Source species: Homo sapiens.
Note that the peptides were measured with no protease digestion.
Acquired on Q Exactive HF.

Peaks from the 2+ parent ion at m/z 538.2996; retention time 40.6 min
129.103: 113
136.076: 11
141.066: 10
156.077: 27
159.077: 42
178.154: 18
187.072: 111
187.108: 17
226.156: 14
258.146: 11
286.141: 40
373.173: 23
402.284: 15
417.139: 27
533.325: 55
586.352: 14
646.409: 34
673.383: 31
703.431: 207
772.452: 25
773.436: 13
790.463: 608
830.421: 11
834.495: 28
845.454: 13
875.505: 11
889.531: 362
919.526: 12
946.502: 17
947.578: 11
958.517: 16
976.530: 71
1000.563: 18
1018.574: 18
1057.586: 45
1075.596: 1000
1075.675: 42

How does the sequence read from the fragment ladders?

Precursor: m/z 538.2996; charge: 2+; neutral mass: 1074.585 Da.

Stepping through the y ions from the C-terminus, beginning from water plus a proton (19.018):
y? 402.284: +383.266 = a stretch of undetermined residues
y? 533.325: +131.041 = M
y? 646.409: +113.084 = L/I
y? 703.431: +57.022 = G
y? 790.463: +87.032 = S
y? 889.531: +99.068 = V
y? 1018.574: +129.043 = E
Gap between the last y ion and the whole peptide (MH+): 57.02 = G

b ions in order from the N-terminus, measured from a proton (1.007):
b? 187.072: +186.065 = a gap that could be W, or A + D, or E + G
b? 286.141: +99.069 = V
b? 373.173: +87.032 = S
b? 830.421: +457.248 = a stretch of undetermined residues
b? 958.517: +128.096 = K
Last b -> MH+ - H2O (whole peptide): 99.06 = V

Between the cleavages of b 830.421 and y 402.284, by the precursor mass: 156.11 = R

With a calculated mass of 1074.586 Da, GEVSGLMRKV is the matched peptide. The steps do not tell L from I, so the letters chosen there are not shown by the ladders.

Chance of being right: 99%
Marked peaks:
* 159.077 = a2
* 187.072 = b2
* 187.108 = internal-VS
* 258.146 = a3
* 286.141 = b3
* 373.173 = b4
* 402.284 = y3
* 533.325 = y4
* 646.409 = y5
* 703.431 = y6
* 772.452 = y7-H2O
* 773.436 = y7-NH3
* 790.463 = y7
* 830.421 = b8
* 889.531 = y8
* 958.517 = b9
* 1000.563 = y9-H2O
* 1018.574 = y9
* 1075.596 = precursor